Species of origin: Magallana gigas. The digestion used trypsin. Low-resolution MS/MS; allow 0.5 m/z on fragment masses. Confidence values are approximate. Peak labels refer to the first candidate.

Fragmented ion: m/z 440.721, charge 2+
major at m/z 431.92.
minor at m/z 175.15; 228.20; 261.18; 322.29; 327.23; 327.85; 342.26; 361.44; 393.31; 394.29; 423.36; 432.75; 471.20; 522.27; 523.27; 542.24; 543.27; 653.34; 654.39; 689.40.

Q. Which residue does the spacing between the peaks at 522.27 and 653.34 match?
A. A gap of 131.07 fits methionine (M), residue mass 131.04.

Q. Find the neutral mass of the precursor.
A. From (m/z − 1.00728) × 2 we get 879.427 Da.

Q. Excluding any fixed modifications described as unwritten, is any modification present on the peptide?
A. Modifications to report: none.

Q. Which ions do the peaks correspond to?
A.
175.15: y1
228.20: b2
322.29: y2
327.23: y5^2
342.26: b3-NH3
393.31: y3
394.29: y3 13C
431.92: p-H2O^2
471.20: b4-NH3
522.27: y4
523.27: y4 13C
542.24: b5-NH3
543.27: b5-NH3 13C
653.34: y5
654.39: y5 13C

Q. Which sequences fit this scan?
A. QVMEAFR
Confidence: 99%

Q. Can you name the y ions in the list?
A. y1, y2, y3, y4 and y5.